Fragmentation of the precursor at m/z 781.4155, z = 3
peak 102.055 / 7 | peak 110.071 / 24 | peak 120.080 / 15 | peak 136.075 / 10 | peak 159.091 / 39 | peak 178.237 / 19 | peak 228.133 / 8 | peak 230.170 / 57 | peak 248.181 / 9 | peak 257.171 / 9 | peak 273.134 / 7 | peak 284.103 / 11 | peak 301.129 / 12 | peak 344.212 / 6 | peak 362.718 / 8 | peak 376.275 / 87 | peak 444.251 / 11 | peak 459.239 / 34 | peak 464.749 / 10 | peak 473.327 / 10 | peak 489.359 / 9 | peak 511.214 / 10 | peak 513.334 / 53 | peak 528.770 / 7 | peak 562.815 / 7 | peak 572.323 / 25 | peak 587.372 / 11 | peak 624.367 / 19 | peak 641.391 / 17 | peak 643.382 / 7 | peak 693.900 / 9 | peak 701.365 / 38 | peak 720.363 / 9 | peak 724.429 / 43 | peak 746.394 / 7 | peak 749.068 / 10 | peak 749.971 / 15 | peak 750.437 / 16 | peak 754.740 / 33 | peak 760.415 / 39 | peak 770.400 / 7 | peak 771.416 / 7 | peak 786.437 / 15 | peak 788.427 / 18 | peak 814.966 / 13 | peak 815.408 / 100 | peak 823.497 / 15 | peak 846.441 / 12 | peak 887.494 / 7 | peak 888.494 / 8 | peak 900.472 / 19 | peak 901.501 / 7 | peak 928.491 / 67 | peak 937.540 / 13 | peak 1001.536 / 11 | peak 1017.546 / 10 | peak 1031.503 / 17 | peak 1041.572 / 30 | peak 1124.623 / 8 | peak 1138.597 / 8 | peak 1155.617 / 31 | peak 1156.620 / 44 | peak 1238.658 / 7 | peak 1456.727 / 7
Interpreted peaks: 376.28 = y1 +K[+229.1629]; 513.33 = y2 +H; 257.17 = y2^2+; 641.39 = y3 +Q; 788.43 = y4 +M[+15.9949]; 887.49 = y5 +V; 444.25 = y5^2+; 1001.54 = y6 +N; 344.21 = b1 +[+229.1629]-N; 459.24 = b2 +D; 572.32 = b3 +I; 701.37 = b4 +E; 815.41 = b5 +N; 928.49 = b6 +I; 1041.57 = b7 +L; 1155.62 = b8 +N; 624.37 = y3-17; 724.43 = y4-64; 823.50 = y5-64; 937.54 = y6-64; 1138.60 = b8-17; 228.13 = int(NI); 273.13 = int(NW-28); 301.13 = int(NW); 102.06 = immonium E; 110.07 = immonium H; 159.09 = immonium W; 230.17 = whole tag; 1156.62 = b8 iso1
Suggested sequence: [+229.1629]-NDIENILNWNVM[+15.9949]QHK[+229.1629]
How sure: almost certain, 99%
Modifications: a TMT 6/10/11-plex tag on the N-terminus, oxidation on M12 and a TMT 6/10/11-plex tag on K15; Share of listed intensity explained: 67%; Organism: Felis catus; Precursor neutral mass: 2341.225 Da

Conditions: Derived from Felis catus. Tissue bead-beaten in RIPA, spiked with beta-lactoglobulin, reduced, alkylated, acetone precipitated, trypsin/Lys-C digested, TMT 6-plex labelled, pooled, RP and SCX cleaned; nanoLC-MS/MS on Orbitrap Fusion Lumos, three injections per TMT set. Experimental condition: material: kidney cortex. Peptides were produced with trypsin as the protease. The mass spectrometer was Orbitrap Fusion Lumos.